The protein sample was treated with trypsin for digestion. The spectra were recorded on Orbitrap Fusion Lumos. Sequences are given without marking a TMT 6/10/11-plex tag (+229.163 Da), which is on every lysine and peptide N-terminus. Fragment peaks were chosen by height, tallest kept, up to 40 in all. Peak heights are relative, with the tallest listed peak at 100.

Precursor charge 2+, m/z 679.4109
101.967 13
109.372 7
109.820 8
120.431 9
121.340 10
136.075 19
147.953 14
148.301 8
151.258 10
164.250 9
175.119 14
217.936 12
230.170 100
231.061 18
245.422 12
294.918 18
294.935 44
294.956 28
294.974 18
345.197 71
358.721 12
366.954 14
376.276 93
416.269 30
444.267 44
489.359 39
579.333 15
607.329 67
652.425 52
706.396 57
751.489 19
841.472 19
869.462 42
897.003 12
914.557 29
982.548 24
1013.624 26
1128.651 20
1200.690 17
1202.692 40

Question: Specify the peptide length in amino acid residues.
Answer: Residues: 7.

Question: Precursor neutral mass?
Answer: 1356.807 Da, obtained as 2 × (m/z − 1.00728).

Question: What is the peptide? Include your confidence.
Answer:
#1 DVYVYLK: 0.99

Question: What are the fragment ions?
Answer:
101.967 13 unknown
109.372 7 unknown
109.820 8 unknown
120.431 9 unknown
121.340 10 unknown
136.075 19 immonium Y
147.953 14 unknown
148.301 8 unknown
151.258 10 unknown
164.250 9 unknown
175.119 14 unknown
217.936 12 unknown
230.170 100 tag ion
231.061 18 unknown
245.422 12 unknown
294.918 18 unknown
294.935 44 unknown
294.956 28 unknown
294.974 18 unknown
345.197 71 b(1)
358.721 12 unknown
366.954 14 unknown
376.276 93 y(1)
416.269 30 a(2)
444.267 44 b(2)
489.359 39 y(2)
579.333 15 a(3)
607.329 67 b(3)
652.425 52 y(3)
706.396 57 b(4)
751.489 19 y(4)
841.472 19 a(5)
869.462 42 b(5)
897.003 12 unknown
914.557 29 y(5)
982.548 24 b(6)
1013.624 26 y(6)
1128.651 20 unknown
1200.690 17 unknown
1202.692 40 unknown

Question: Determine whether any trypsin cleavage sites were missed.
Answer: None.

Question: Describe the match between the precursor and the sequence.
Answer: Calc. m/z 679.4102, error +1.0 ppm.